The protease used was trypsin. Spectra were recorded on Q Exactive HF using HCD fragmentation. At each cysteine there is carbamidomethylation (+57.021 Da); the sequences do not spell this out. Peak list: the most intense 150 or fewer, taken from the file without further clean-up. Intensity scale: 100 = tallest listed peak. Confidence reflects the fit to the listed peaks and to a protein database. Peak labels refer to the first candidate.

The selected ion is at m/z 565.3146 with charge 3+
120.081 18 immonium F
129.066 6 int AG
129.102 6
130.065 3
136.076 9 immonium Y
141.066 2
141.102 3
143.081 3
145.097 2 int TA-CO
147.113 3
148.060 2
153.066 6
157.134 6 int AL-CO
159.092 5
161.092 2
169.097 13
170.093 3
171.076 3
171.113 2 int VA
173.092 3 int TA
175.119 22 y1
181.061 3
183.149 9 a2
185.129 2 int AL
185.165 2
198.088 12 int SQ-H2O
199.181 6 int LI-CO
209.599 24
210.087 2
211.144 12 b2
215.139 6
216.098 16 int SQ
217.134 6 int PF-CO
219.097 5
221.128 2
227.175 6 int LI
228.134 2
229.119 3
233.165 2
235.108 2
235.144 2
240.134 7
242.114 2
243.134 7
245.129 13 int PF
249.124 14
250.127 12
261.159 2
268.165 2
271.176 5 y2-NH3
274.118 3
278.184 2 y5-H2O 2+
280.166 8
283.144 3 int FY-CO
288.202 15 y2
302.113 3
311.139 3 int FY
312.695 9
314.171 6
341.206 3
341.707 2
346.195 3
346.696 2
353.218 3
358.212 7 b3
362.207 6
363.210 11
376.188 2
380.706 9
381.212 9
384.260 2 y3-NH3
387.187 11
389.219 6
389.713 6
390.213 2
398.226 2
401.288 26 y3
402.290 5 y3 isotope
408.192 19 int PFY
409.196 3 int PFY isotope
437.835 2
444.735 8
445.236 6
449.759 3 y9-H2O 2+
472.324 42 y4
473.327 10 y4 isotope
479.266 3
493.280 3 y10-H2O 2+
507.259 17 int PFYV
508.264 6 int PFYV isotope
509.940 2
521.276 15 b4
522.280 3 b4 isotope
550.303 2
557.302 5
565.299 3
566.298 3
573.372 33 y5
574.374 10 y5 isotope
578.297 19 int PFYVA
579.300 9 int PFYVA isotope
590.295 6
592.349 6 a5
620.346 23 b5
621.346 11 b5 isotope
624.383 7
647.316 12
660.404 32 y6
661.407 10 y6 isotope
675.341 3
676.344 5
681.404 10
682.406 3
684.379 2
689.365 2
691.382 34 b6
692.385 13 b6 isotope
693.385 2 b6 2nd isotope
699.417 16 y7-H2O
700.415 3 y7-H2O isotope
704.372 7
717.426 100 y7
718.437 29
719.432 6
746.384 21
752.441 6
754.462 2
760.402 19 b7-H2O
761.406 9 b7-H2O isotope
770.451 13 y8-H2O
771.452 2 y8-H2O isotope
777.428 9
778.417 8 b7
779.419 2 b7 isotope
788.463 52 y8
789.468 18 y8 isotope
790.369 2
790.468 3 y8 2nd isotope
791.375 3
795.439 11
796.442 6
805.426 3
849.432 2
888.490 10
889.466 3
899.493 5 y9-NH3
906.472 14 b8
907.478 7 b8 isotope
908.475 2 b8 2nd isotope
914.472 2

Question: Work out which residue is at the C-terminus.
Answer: R (arginine).

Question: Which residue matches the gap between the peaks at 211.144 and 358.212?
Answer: The gap amounts to 147.068; the matching residue is phenylalanine (F) at residue mass 147.068.

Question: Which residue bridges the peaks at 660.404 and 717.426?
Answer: A residue mass of 57.021, that of glycine (G), matches the observed gap of 57.022.

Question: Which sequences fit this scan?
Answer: LPFYVASQAGSTALIR
Chance of being right: 99%

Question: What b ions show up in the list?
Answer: b2, b3, b4, b5, b6, b7 and b8.